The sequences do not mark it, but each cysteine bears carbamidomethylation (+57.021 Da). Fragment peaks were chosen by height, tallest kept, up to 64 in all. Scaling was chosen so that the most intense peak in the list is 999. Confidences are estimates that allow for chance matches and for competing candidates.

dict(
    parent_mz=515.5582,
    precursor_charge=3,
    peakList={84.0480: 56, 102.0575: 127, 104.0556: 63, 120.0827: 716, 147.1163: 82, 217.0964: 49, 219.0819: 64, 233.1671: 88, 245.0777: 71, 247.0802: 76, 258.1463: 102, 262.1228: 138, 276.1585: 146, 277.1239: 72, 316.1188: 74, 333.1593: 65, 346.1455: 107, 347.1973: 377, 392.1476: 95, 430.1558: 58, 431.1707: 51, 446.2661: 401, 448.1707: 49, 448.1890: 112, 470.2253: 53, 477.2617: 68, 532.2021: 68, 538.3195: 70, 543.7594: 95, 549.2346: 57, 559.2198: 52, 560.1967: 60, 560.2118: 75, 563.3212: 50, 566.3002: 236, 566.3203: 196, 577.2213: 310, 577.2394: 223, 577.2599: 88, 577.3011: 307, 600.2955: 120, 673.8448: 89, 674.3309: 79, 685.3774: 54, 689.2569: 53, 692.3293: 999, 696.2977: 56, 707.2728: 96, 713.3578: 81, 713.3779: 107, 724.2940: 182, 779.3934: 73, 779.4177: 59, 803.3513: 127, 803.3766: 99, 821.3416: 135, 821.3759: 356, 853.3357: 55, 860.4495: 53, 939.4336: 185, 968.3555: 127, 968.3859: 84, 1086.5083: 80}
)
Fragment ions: 276.1585 (y2 +EK) | 347.1973 (y3 +A) | 446.2661 (y4 +V) | 577.3011 (y5 +M) | 692.3293 (y6 +D) | 821.3759 (y7 +E) | 549.2346 (y9^2 +EF) | 262.1228 (b2 +FN) | 333.1593 (b3 +A) | 448.1890 (b4 +D) | 577.2213 (b5 +E) | 724.2940 (b6 +F) | 853.3357 (b7 +E) | 968.3555 (b8 +D) | 258.1463 (y2-H2O) | 674.3309 (y6-H2O) | 803.3513 (y7-H2O) | 559.2198 (b5-H2O) | 560.1967 (b5-NH3) | 707.2728 (b6-NH3) | 696.2977 (a6) | 245.0777 (internal-DE) | 346.1455 (internal-DMV) | 392.1476 (internal-DEF) | 430.1558 (internal-NADE) | 104.0556 (imm(M)) | 120.0827 (imm(F))
Rank 1: FNADEFEDMVAEK [0.99]
Modified residues: none
Calculated mass: 1543.6501 Da
Precursor error: +1.7 ppm
Intensity explained: 62%
Bonds covered: 10 of 12
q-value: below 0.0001
Protein match: Large ribosomal subunit protein uL16 (RPL10, P27635)
Location: 176-188
Protein's organism: Homo sapiens
Neutral mass: 1543.653 Da

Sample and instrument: The sample material stems from Homo sapiens. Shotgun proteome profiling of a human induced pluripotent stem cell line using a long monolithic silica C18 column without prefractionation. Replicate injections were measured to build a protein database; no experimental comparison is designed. Sample details: material: induced pluripotent stem cells; strain: 32R1-P32. Digested with trypsin. MS used: TripleTOF 5600.